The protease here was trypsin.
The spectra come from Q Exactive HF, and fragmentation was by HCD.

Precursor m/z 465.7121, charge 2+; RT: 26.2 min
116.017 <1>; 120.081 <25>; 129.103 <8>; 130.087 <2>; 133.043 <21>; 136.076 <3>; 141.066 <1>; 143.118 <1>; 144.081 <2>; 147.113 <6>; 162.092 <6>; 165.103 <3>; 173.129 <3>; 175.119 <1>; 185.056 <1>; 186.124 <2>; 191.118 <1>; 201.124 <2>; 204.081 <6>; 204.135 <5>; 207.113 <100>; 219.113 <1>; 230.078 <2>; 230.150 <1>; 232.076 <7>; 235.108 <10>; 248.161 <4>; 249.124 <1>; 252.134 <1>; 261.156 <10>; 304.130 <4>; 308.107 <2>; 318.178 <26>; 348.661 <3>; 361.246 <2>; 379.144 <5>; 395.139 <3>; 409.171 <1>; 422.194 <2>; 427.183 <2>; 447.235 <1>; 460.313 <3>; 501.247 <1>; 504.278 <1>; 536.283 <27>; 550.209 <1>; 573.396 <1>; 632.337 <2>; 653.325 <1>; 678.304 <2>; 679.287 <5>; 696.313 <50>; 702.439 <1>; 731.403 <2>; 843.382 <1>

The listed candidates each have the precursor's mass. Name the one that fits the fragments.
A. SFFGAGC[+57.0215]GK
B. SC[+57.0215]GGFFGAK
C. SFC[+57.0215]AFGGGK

C (SFC[+57.0215]AFGGGK). The counts of b and y ions that match are 7 for A, 3 for B and 11 for C.

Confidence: 99%
Peak labels: 120.081 imm(F), 129.103 y1-H2O, 130.087 y1-NH3, 133.043 imm(C(cam)), 147.113 y1, 186.124 y2-H2O, 191.118 internal AF-CO, 204.081 internal C[+57.0215]A-CO, 204.135 y2, 207.113 a2, 219.113 internal AF, 232.076 internal C[+57.0215]A, 235.108 b2, 261.156 y3, 308.107 internal FC[+57.0215], 318.178 y4, 348.661 y7++, 379.144 internal FC[+57.0215]A, 395.139 b3, 422.194 y8++, 536.283 y6, 679.287 y7-NH3, 696.313 y7, 843.382 y8